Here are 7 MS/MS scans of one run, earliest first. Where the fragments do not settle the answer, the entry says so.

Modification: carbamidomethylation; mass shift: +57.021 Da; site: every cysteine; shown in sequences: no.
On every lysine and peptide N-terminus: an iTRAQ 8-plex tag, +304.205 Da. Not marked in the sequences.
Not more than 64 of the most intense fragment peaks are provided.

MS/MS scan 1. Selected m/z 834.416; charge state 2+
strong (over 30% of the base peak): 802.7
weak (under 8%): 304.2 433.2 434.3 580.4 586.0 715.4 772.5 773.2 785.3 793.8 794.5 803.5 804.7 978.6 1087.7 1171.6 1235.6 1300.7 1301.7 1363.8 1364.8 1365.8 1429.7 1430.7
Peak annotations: 304.2 y2 +ER, 433.2 y3 +E, 1087.7 y8, 434.3 b1 +E, 978.6 b5, 804.7 b4-H2O, 794.5 a4
Best hit: EM(+15.99)QLRQEEER
Chance of being right: 85%
Close rivals: none close

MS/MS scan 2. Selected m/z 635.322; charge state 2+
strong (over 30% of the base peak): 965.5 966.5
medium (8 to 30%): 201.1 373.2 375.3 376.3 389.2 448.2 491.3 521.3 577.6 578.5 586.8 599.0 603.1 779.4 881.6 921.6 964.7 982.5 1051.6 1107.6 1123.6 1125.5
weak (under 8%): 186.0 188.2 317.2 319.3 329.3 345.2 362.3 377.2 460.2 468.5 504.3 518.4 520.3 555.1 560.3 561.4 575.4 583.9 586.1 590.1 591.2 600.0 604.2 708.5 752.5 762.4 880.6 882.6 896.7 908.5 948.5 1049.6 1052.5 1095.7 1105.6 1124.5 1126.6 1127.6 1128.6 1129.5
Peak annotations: 389.2 y3 +TLR, 518.4 y4 +E, 779.4 y6 +CT, 908.5 y7 +E, 362.3 b1 +G, 491.3 b2 +E, 752.5 b4 +CT, 881.6 b5 +E, 982.5 b6 +T, 1095.7 b7 +L, 762.4 y6-NH3, 882.6 b5+i
Best hit: GECTETLR
Chance of being right: 80%
Close rivals: none close

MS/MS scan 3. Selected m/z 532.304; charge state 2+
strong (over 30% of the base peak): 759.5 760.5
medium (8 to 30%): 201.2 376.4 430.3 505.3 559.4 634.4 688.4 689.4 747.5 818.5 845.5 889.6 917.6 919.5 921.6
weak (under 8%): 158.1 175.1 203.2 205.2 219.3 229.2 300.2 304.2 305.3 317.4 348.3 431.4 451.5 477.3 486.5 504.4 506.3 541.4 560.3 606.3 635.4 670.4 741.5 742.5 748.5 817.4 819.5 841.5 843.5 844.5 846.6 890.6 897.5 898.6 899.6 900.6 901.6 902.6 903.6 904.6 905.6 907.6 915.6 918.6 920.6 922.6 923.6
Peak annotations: 175.1 y1 +R, 317.4 y3 +AA, 430.3 y4 +L, 559.4 y5 +E, 688.4 y6 +E, 376.4 b1 +A, 505.3 b2 +E, 634.4 b3 +E, 747.5 b4 +L, 818.5 b5 +A, 889.6 b6 +A, 229.2 y2-NH3, 300.2 y3-NH3, 541.4 y5-H2O, 670.4 y6-H2O, 348.3 a1, 477.3 a2, 606.3 a3, 431.4 y4+i, 506.3 b2+i, 560.3 y5+i, 635.4 b3+i, 689.4 y6+i, 748.5 b4+i, 819.5 b5+i, 890.6 b6+i
Best hit: AEELAAR
Chance of being right: 90%
Close rivals: none close

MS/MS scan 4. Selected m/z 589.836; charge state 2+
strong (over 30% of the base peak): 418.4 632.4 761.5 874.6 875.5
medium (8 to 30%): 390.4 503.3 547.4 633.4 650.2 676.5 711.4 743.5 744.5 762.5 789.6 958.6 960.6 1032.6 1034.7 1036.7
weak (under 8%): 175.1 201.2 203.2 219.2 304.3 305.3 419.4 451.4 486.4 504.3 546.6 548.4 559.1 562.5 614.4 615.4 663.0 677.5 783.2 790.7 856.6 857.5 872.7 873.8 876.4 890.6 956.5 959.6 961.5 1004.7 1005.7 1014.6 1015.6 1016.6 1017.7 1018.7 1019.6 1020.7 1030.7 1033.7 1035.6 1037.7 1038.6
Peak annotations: 175.1 y1 +R, 503.3 y4 +LTN, 632.4 y5 +E, 761.5 y6 +E, 418.4 b1 +L, 547.4 b2 +E, 676.5 b3 +E, 789.6 b4 +L, 890.6 b5 +T, 1004.7 b6 +N, 486.4 y4-NH3, 614.4 y5-H2O, 615.4 y5-NH3, 743.5 y6-H2O, 744.5 y6-NH3, 390.4 a1 or y3, 419.4 b1+i, 504.3 y4+i, 548.4 b2+i, 633.4 y5+i, 677.5 b3+i, 762.5 y6+i, 790.7 b4+i, 1005.7 b6+i
Best hit: LEELTNR
Chance of being right: 70%
Close rivals: LEEITNR - 15%

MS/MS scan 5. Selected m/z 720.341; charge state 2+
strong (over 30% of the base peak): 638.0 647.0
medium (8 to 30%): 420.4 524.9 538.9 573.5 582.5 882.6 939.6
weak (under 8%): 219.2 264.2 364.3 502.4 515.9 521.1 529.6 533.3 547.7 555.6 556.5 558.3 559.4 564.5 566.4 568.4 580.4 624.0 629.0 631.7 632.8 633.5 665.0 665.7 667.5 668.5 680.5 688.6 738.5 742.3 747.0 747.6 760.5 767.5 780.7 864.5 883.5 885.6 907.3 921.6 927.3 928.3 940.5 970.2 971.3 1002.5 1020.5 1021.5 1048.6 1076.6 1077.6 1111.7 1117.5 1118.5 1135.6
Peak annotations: nothing assigned
Best hit: none found

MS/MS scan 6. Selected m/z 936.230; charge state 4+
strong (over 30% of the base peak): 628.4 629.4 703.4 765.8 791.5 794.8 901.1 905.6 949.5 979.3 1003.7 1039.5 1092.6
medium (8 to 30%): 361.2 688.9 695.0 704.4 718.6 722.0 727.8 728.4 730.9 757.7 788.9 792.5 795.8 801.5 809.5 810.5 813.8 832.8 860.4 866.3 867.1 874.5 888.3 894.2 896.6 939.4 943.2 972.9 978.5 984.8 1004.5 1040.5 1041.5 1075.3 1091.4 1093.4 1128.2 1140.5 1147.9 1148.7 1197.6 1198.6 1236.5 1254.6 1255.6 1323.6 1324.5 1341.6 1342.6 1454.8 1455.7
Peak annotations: nothing assigned
Best hit: unassigned

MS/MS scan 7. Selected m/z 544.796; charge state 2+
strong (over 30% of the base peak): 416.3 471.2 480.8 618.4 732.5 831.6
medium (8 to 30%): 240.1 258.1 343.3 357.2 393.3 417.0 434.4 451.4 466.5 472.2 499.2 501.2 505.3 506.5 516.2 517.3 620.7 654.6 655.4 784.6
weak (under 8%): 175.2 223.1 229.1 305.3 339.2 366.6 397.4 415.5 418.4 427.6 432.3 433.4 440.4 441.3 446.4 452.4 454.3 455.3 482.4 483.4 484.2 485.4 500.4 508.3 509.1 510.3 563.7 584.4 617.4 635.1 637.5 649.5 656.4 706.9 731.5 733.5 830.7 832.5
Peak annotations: nothing assigned
Best hit: no confident match

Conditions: The analysed material came from Rattus rattus. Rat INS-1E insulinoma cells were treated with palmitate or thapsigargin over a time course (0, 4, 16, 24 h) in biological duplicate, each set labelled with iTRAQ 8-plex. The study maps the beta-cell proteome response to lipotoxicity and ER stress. The peptides result from digestion with trypsin. Fragmentation by CID; spectra measured on LTQ Orbitrap Velos. Expect fragment mass errors of up to 0.5 m/z.